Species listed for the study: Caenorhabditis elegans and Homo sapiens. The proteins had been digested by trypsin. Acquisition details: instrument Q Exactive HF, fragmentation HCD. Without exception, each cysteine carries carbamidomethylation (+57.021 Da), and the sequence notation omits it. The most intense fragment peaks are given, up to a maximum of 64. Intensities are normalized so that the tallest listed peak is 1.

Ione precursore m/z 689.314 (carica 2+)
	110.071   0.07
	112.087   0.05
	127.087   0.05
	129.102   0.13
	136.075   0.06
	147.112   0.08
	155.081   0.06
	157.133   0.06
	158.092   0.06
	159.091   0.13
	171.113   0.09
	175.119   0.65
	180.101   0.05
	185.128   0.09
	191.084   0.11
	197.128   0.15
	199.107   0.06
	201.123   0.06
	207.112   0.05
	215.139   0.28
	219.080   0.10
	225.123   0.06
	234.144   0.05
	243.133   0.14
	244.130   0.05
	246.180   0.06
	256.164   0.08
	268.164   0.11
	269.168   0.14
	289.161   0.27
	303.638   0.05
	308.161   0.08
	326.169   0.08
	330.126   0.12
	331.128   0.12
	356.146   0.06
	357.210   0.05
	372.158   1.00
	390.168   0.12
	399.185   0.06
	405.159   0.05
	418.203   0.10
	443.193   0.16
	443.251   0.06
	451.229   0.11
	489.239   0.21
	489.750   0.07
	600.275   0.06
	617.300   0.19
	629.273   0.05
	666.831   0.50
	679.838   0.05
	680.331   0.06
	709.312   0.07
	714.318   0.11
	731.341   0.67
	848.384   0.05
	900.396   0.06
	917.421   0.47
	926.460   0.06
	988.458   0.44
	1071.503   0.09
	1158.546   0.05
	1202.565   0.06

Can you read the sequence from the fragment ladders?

Converting the precursor at m/z 689.314 (2+) to neutral mass gives 1376.613 Da.

y ions in order from the C-terminus, measured from water plus a proton (19.018):
y1 175.119: +156.101 = R
y2 289.161: +114.042 = N
y3 418.203: +129.042 = E
y4 489.239: +71.036 = A
y5 617.300: +128.061 = Q
y6 731.341: +114.041 = N
y7 917.421: +186.080 = W
y8 988.458: +71.037 = A
Taking the last y ion from MH+ leaves 389.16 = residues left unassigned

From a start of one proton (1.007), the b ions read from the N-terminal end:
b2 243.133: +242.126 = possibly E + L/I, or K + N
b3 390.168: +147.035 = M(+15.99)

Combined: {242.126}M(ox)AWNQAENR. These steps give only the mass of each gap.

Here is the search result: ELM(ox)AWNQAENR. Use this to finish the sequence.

The gap of 242.126 is EL, calculated 242.127.
Whole peptide: calculated 1376.614 Da, measured 1376.613.

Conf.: 0.99
Assignments: 112.09 imm. R-NH3 | 158.09 y_1-NH3 | 159.09 imm. W | 175.12 y_1 | 191.08 internal M(ox)A-CO | 215.14 a_2 | 219.08 internal M(ox)A | 225.12 b_2-H2O | 243.13 b_2 | 289.16 y_2 | 326.17 b_3-CH4SO | 372.16 b_3-H2O | 390.17 b_3 | 405.16 internal M(ox)AW | 418.20 y_3 | 443.19 b_4-H2O | 489.24 y_4 | 600.28 y_5-NH3 | 617.30 y_5 | 629.27 b_5-H2O | 714.32 y_6-NH3 | 731.34 y_6 | 900.40 y_7-NH3 | 917.42 y_7 | 988.46 y_8